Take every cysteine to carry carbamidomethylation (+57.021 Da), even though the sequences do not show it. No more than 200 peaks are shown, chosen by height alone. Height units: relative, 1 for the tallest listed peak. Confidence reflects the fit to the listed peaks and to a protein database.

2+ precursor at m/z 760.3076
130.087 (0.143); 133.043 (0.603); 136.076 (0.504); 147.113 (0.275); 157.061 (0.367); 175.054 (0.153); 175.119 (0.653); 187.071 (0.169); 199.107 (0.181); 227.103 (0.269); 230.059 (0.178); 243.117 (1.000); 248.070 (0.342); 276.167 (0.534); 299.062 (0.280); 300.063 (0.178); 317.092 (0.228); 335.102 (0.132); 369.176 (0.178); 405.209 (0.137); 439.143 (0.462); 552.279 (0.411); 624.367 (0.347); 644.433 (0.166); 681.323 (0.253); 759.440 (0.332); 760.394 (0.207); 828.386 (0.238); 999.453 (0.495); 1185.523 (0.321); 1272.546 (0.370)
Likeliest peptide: CSSGEGNFEFETR
Reliability: confident
PTMs: only the fixed ones; Theoretical neutral mass: 1518.6045 Da; Explained intensity: 50%; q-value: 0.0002; Order not fixed by the main ion series: C1-S2, G4-E5, G6-N7
Annotation: y1 (175.119); y2 (276.167); y3 (405.209); y4 (552.279); y5 (681.323); y6 (828.386); y8 (999.453); y10 (1185.523); y11 (1272.546); b2 (248.070); b3 (335.102); b2-H2O (230.059); b3-H2O (317.092); a1 (133.043); int(GE) (187.071)

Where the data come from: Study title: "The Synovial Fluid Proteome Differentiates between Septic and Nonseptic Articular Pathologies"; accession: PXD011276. The sample derives from Equus caballus. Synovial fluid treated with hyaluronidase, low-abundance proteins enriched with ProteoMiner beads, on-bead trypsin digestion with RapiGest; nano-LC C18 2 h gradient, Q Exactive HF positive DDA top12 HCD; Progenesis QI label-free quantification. Digestion of the proteins employed trypsin.